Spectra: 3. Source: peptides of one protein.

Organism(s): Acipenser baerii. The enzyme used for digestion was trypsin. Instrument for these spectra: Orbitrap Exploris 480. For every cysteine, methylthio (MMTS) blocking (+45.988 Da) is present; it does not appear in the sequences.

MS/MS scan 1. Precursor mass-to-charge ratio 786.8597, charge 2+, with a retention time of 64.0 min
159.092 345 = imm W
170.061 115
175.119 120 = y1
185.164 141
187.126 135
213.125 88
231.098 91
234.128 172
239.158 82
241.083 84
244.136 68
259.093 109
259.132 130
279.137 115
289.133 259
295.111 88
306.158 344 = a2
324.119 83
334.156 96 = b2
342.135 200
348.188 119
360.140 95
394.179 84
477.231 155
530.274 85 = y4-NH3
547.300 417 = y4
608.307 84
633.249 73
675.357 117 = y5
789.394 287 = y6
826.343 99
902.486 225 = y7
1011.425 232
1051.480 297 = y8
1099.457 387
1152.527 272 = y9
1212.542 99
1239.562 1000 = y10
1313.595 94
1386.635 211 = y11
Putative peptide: WFSTCINQPQFR
Confidence in the match: secure, 99%

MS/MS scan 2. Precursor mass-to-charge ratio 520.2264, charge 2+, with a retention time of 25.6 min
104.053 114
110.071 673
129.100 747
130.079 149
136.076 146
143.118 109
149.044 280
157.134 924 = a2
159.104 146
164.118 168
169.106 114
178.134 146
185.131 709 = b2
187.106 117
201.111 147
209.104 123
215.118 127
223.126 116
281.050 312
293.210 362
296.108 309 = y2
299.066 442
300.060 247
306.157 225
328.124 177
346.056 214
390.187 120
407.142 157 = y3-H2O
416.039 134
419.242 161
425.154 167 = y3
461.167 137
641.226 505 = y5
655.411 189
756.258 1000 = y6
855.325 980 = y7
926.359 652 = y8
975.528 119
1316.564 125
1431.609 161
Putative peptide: LAVDSEECK
Confidence in the match: secure, 99%

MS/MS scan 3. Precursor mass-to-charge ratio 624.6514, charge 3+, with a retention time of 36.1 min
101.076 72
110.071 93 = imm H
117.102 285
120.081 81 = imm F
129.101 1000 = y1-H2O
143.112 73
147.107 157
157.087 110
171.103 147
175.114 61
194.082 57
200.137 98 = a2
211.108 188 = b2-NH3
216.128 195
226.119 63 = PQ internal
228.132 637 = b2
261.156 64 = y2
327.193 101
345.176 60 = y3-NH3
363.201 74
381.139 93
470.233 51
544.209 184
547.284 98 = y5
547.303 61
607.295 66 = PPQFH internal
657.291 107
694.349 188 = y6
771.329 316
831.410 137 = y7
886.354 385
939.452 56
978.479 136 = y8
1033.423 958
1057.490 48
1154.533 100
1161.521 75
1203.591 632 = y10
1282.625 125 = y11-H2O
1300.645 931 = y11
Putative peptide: VQVASSPPQFHFGQTNK
Confidence in the match: secure, 99%

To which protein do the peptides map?
Elongation factor 1-gamma-like (eef1g, A0AAD8CRP3, Acipenser oxyrinchus).

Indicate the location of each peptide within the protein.
VQVASSPPQFHFGQTNK (29-45), WFSTCINQPQFR (191-202), LAVDSEECK (401-409).

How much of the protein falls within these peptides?
Coverage 9% (38/436 residues).